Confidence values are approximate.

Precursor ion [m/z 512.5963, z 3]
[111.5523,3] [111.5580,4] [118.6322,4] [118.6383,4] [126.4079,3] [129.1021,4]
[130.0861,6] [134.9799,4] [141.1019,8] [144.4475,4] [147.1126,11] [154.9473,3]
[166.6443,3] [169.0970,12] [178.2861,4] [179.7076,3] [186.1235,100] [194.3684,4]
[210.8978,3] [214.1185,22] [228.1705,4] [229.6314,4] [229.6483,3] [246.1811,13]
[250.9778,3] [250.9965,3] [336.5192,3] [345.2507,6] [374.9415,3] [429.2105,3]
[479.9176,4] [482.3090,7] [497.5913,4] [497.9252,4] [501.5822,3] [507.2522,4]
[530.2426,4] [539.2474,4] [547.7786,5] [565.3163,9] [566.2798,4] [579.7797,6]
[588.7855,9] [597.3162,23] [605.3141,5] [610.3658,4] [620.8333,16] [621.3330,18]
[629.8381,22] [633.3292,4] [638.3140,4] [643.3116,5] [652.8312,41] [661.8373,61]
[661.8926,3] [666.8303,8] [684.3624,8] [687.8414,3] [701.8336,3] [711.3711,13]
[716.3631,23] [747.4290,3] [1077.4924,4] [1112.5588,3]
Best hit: NVEGK[GG]M[Oxidation]HQHVVK
Posterior probability: 0.99
Competing matches: none
Modified residues: a diglycine remnant of ubiquitin on K5 and oxidation on M6 | Precursor error: -0.2 ppm | Backbone bonds with an ion: 9 of 11 | Protein match: Type 1 phosphatidylinositol 4,5-bisphosphate 4-phosphatase (PIP4P1, Q86T03) | Order not shown by the fragments: G4-M6
Peak labels:
[111.5523,3][n/a] [111.5580,4][n/a] [118.6322,4][n/a] [118.6383,4][n/a] [126.4079,3][n/a] [129.1021,4][y1-H2O]
[130.0861,6][y1-NH3] [134.9799,4][n/a] [141.1019,8][n/a] [144.4475,4][n/a] [147.1126,11][y1] [154.9473,3][n/a]
[166.6443,3][n/a] [169.0970,12][n/a] [178.2861,4][n/a] [179.7076,3][n/a] [186.1235,100][a2] [194.3684,4][n/a]
[210.8978,3][n/a] [214.1185,22][b2] [228.1705,4][y2-H2O] [229.6314,4][n/a] [229.6483,3][n/a] [246.1811,13][y2]
[250.9778,3][n/a] [250.9965,3][n/a] [336.5192,3][n/a] [345.2507,6][y3] [374.9415,3][n/a] [429.2105,3][int. EGK[GG]]
[479.9176,4][n/a] [482.3090,7][y4] [497.5913,4][n/a] [497.9252,4][n/a] [501.5822,3][n/a] [507.2522,4][n/a]
[530.2426,4][n/a] [539.2474,4][n/a] [547.7786,5][n/a] [565.3163,9][y9-CH4SO++] [566.2798,4][n/a] [579.7797,6][n/a]
[588.7855,9][n/a] [597.3162,23][y9++] [605.3141,5][n/a] [610.3658,4][y5] [620.8333,16][n/a] [621.3330,18][n/a]
[629.8381,22][y10-CH4SO++] [633.3292,4][n/a] [638.3140,4][n/a] [643.3116,5][n/a] [652.8312,41][y10-H2O++] [661.8373,61][y10++]
[661.8926,3][n/a] [666.8303,8][n/a] [684.3624,8][n/a] [687.8414,3][n/a] [701.8336,3][n/a] [711.3711,13][y11++]
[716.3631,23][n/a] [747.4290,3][y6] [1077.4924,4][n/a] [1112.5588,3][n/a]

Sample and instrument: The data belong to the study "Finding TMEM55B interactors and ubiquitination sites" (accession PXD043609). Biological source: Homo sapiens. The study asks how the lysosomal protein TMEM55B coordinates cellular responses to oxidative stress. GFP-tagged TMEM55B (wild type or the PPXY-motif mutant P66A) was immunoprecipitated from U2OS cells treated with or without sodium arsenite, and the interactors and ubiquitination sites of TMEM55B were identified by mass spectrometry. Sample conditions: strain: U2OS; material: cells; genotype: overexpression of TMEM55B-GFP; extract: GFP immunoprecipitation, gel bands. The digestion used trypsin. MS/MS on Orbitrap Fusion Lumos, fragmentation by HCD.